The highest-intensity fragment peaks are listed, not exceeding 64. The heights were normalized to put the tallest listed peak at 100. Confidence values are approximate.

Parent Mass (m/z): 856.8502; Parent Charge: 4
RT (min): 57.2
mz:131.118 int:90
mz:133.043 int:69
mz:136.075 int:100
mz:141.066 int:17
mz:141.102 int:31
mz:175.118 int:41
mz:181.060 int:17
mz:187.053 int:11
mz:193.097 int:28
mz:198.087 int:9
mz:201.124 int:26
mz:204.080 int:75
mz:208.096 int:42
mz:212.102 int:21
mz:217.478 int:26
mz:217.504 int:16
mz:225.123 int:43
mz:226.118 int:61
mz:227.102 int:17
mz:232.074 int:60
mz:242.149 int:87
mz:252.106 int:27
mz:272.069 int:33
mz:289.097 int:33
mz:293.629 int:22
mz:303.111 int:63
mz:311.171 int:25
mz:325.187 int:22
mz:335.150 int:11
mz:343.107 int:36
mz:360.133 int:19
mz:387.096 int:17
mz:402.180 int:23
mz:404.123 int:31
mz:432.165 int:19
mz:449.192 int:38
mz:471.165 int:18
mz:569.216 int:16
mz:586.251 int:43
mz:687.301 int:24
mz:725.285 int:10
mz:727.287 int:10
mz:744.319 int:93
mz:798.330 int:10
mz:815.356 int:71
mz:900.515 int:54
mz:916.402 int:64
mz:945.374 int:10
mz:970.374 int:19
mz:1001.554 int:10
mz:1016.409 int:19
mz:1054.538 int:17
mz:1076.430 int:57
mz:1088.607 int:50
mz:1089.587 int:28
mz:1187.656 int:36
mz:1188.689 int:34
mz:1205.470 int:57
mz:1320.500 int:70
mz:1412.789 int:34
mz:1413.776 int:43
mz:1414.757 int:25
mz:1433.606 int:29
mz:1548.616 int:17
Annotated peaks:
- 136.075: imm. Y
- 744.319: y6
- 242.149: b2
- 204.080: internal-C[Carbamidomethyl]A-CO
- 815.356: y7
- 1320.500: y11
- 133.043: imm. C(cam)
- 916.402: y8
- 303.111: internal-C[Carbamidomethyl]AA
- 232.074: internal-C[Carbamidomethyl]A
- 1076.430: y9
- 1205.470: y10
- 225.123: b2-NH3
- 586.251: y4
- 175.118: y1
- 449.192: y3
- 289.097: internal-QC[Carbamidomethyl]
- 404.123: internal-C[Carbamidomethyl]QD
- 252.106: internal-HN
- 687.301: y5
- 402.180: b3
- 293.629: y4++
- 360.133: internal-QC[Carbamidomethyl]A
- 432.165: y3-NH3
- 1016.409: y17-H2O++
- 1548.616: y13
- 335.150: y2
- 727.287: y6-NH3
- 798.330: y7-NH3
Proposed sequence: IQC[Carbamidomethyl]AAGYEQSEHNVC[Carbamidomethyl]QDIDEC[Carbamidomethyl]TAGTHNC[Carbamidomethyl]R via the M+1 peak
Reliability: 90%
Molecular formula: C134H207N45O53S4
Explained intensity: 57%
Bonds covered: 14 of 28

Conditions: Sample source (organism): Homo sapiens. Sample conditions: material: aqueous humor; method: label-free shotgun LC-MS/MS, Q Exactive. Protease: trypsin. Fragmented by HCD.